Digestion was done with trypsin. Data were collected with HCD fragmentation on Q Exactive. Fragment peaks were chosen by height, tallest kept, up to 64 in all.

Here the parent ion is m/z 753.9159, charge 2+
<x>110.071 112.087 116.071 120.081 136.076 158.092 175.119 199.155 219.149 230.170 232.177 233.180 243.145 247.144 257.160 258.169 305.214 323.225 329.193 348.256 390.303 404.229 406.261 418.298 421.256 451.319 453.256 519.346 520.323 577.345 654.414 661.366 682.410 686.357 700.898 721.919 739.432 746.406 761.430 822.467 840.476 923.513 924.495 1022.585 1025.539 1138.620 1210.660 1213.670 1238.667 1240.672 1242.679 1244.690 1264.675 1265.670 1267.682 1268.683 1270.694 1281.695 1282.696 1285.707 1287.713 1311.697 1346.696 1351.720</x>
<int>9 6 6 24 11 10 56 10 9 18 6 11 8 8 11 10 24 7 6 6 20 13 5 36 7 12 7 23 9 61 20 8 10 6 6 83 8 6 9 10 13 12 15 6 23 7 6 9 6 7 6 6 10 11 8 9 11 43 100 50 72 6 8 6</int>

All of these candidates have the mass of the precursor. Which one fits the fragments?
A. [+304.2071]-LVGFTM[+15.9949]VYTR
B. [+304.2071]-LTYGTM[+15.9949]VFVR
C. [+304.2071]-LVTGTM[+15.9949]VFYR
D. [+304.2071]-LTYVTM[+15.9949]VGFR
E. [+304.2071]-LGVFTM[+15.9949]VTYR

Answer: B

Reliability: 0.99
Fragment assignments: 112.087: imm(R-NH3), 120.081: imm(F), 136.076: imm(Y), 158.092: y1-NH3, 175.119: y1, 257.160: y2-NH3, 305.214: whole tag, 390.303: a1, 404.229: y3-NH3, 418.298: b1, 421.256: y3, 519.346: b2, 520.323: y4, 654.414: a3, 682.410: b3, 721.919: prec-CH4SO^2+, 739.432: b4, 761.430: y7-CH4SO, 822.467: b5-H2O, 840.476: b5, 923.513: b6-CH4SO, 924.495: y8-CH4SO, 1022.585: b7-CH4SO, 1025.539: y9-CH4SO